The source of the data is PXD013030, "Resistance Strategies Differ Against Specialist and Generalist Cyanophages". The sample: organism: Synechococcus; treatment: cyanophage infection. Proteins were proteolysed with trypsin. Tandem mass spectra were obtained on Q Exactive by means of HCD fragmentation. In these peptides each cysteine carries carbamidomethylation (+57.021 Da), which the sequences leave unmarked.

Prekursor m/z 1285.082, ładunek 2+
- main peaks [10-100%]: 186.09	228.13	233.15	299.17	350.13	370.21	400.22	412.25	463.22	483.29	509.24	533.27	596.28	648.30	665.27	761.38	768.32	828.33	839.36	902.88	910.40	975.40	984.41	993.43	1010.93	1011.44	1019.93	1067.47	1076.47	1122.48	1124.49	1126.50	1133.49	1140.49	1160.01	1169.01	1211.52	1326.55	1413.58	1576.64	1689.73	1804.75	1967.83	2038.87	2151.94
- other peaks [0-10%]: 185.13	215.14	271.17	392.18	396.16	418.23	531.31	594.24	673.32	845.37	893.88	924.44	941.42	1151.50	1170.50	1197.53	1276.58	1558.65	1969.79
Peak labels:
mz,ion
233.15,y2 +LT
418.23,y4 +NA
531.31,y5 +I
396.16,b4
509.24,b5 +L
596.28,b6 +S
768.32,b8 +GD
839.36,b9 +A
910.40,b10 +A
1011.44,b11 +T
1140.49,b12 +E
1211.52,b13 +A
1326.55,b14 +N[+0.9840]
1413.58,b15 +S
1576.64,b16 +Y
1689.73,b17 +I
845.37,b17^2
1804.75,b18 +D
902.88,b18^2
1967.83,b19 +Y
984.41,b19^2
2038.87,b20 +A
1019.93,b20^2
2151.94,b21 +I
1076.47,b21^2
1133.49,b22^2 +N
1169.01,b23^2 +A
215.14,y2-H2O
400.22,y4-H2O
993.43,b11-H2O
1122.48,b12-H2O
893.88,b18-H2O^2
975.40,b19-H2O^2
1010.93,b20-H2O^2
1067.47,b21-H2O^2
1124.49,b22-H2O^2
1160.01,b23-H2O^2
1276.58,p-NH3^2
185.13,internal AI
186.09,internal NA
228.13,internal IN
299.17,internal AIN
350.13,internal DYA
370.21,internal AINA
392.18,internal YID
412.25,internal INAL
463.22,internal IDYA
Putative IDs:
  SNHGLSGDAATEAN[+0.9840]SYIDYAINALT, almost certain
Chemical formula: C109H165N29O43; Matched intensity: 85%; Bonds covered: 19 of 24; Order not shown by the fragments: S1-G4, G7-D8, L24-T25